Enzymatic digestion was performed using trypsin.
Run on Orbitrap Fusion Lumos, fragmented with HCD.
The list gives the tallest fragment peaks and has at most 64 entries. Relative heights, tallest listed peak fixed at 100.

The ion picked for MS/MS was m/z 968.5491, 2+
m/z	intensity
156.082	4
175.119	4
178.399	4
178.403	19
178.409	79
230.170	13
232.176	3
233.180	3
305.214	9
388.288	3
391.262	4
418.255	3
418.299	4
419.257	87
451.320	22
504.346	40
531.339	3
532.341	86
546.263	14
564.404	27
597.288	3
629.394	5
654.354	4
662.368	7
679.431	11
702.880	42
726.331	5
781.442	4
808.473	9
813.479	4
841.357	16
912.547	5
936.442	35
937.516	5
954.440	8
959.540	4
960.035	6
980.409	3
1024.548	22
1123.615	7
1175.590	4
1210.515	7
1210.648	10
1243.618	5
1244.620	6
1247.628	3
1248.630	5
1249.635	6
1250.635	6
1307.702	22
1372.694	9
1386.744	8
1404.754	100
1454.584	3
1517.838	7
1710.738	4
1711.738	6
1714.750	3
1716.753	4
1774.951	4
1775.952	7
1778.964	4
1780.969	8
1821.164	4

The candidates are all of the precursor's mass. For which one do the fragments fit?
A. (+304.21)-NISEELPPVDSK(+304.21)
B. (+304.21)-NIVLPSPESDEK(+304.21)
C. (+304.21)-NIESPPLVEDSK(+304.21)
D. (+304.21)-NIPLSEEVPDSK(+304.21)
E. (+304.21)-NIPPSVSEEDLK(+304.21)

(E)

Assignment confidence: 0.99
Peaks accounted for: 451.320 [y1] | 564.404 [y2] | 679.431 [y3] | 808.473 [y4] | 937.516 [y5] | 1024.548 [y6] | 1123.615 [y7] | 1210.648 [y8] | 1307.702 [y9] | 654.354 [y9++] | 1404.754 [y10] | 702.880 [y10++] | 1517.838 [y11] | 419.257 [b1] | 532.341 [b2] | 629.394 [b3] | 813.479 [b5] | 912.547 [b6] | 1372.694 [b10] | 1386.744 [y10-H2O] | 391.262 [a1] | 504.346 [a2] | 959.540 [prec-H2O++] | 960.035 [prec-NH3++] | 597.288 [PPSVSE internal] | 305.214 [cleaved tag]